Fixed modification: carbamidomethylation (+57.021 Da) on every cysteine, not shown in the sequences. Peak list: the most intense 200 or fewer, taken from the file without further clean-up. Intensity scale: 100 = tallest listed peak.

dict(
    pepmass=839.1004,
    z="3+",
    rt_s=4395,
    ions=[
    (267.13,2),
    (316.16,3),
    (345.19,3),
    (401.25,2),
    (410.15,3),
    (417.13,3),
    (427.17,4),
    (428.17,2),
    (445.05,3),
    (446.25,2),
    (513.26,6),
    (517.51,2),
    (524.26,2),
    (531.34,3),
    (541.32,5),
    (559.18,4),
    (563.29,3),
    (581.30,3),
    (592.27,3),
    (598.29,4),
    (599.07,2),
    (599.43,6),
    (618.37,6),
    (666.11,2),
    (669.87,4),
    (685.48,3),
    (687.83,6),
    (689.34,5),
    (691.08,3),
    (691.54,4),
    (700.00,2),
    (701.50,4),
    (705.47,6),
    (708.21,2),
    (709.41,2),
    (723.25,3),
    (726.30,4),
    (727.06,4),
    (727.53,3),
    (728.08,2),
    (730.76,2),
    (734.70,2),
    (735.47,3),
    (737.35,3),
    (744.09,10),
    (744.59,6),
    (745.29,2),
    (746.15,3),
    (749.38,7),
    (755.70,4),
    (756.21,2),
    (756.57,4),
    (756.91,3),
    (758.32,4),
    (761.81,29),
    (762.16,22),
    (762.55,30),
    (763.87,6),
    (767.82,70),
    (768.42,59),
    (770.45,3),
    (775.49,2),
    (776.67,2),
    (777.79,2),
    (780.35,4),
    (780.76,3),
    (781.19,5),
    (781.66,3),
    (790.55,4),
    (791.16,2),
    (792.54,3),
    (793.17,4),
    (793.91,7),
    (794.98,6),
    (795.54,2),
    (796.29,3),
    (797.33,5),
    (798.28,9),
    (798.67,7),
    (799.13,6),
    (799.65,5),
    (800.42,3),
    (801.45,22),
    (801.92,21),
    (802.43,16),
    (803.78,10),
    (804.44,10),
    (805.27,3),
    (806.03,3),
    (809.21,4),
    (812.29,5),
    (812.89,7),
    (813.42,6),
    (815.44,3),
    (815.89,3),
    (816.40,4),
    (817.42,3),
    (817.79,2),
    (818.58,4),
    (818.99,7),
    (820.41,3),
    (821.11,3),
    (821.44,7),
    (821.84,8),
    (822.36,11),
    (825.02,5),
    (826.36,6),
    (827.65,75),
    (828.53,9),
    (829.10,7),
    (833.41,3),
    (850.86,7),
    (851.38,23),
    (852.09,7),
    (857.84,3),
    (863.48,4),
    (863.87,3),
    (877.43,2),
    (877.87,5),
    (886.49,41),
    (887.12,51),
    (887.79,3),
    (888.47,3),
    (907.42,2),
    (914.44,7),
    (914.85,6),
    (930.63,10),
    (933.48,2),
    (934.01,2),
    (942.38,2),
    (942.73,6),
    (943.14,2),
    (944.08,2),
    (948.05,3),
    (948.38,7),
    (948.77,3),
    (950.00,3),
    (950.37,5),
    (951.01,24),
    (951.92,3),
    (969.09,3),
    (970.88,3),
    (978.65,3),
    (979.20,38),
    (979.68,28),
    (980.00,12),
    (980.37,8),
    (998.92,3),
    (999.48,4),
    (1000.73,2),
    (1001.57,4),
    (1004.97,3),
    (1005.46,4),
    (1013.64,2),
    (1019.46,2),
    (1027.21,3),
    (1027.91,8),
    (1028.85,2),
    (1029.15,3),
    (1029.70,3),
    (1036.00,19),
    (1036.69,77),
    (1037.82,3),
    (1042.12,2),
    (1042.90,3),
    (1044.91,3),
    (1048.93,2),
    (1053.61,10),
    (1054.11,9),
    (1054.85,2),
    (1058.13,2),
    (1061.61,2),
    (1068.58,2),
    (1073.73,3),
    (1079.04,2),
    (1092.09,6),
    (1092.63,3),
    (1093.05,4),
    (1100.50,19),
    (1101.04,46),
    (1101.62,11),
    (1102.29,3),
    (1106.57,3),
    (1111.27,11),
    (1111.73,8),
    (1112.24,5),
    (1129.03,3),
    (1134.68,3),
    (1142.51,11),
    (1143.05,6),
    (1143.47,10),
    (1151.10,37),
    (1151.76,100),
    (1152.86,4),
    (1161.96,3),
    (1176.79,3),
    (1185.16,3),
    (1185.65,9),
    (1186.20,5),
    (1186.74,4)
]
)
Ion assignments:
| m/z | ion |
|---|---|
| 592.27 | y5+ |
| 744.09 | y13++ |
| 801.45 | y14++ |
| 851.38 | y15++ |
| 886.49 | y16++ |
| 979.20 | y18++ |
| 1036.00 | y19++ |
| 1101.04 | y20++ |
| 1151.10 | y21++ |
| 767.82 | y21+++ |
| 316.16 | b3+ |
| 914.44 | b9+ |
| 798.28 | b8-NH3+ |
| 1142.51 | b11+ or y10-H2O+ |
Putative IDs:
1) TLTENGQAVDLNVVLDKLMNGDR (prob. 99%)
Molecular formula: C105H179N31O38S
Mass error: +1.8 ppm
Share of listed intensity explained: 21%
Backbone bonds with an ion: 9 of 22
Order not shown by the fragments: T1-L2, G6-Q7, L11-L18, M19-R23

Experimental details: Sample organism: Arabidopsis thaliana. Seedlings grown 12 days on Cu-sufficient or Cu-deficient plates; TST-AGO1 complexes purified on Strep-Tactin XT; short SDS-PAGE, in-gel trypsin digestion, C18 desalting; nanoLC C18 60 min gradient, Orbitrap Fusion positive DDA Top50 with CID ion-trap MS/MS. Sample details: strain: Col-0; material: seedlings; time: 12 days growth; extract: Strep-Tactin affinity purification of TST-AGO1 complexes. Digestion enzyme: trypsin. Which instrument and fragmentation? Orbitrap Fusion and CID. MS2 resolution: low (0.5 m/z tolerance).